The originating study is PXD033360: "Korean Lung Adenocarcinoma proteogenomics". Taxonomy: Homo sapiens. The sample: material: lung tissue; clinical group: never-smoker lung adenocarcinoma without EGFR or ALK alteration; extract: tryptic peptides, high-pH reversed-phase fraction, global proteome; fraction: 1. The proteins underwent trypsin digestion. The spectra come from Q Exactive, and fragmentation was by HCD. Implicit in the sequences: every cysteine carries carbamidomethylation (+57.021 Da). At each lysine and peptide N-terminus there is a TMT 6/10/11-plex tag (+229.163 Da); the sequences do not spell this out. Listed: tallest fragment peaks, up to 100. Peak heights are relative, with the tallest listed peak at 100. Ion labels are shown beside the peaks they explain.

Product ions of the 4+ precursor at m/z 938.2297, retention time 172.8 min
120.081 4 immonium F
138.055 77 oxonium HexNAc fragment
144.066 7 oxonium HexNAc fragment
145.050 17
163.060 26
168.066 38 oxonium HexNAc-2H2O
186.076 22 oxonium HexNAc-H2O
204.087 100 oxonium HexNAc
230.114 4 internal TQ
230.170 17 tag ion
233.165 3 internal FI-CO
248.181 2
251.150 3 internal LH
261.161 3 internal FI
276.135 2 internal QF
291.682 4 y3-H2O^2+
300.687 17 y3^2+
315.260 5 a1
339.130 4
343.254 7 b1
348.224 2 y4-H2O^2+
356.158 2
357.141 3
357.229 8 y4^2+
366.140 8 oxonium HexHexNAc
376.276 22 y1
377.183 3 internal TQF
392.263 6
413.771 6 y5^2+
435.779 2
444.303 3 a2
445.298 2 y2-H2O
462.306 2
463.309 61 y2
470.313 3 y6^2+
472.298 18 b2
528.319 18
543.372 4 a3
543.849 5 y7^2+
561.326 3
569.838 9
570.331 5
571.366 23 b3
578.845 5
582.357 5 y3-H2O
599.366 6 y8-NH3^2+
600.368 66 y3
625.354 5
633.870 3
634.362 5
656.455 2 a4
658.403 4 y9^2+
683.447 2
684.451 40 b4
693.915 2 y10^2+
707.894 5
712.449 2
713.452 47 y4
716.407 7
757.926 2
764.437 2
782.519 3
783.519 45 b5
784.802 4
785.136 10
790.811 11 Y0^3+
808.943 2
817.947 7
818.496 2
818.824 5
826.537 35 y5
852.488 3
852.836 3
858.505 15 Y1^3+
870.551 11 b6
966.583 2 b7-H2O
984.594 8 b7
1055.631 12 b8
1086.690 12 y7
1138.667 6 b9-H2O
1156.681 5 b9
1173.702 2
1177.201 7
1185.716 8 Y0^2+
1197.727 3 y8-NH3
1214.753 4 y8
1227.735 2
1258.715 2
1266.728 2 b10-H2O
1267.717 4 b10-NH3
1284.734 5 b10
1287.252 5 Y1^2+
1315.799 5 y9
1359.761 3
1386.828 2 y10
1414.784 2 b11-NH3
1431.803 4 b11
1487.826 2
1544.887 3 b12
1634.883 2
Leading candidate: IEVLVSN[+1378.4757]ATQFIILHSK at M+1, probability 90%
Theoretical neutral mass: 3747.8845 Da; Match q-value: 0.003; Source protein: Endoplasmic reticulum aminopeptidase 2 (ERAP2, Q6P179); Location: 97-113; Organism: Homo sapiens; Precursor neutral mass: 3748.890 Da (M+1 peak); Order not shown by the fragments: none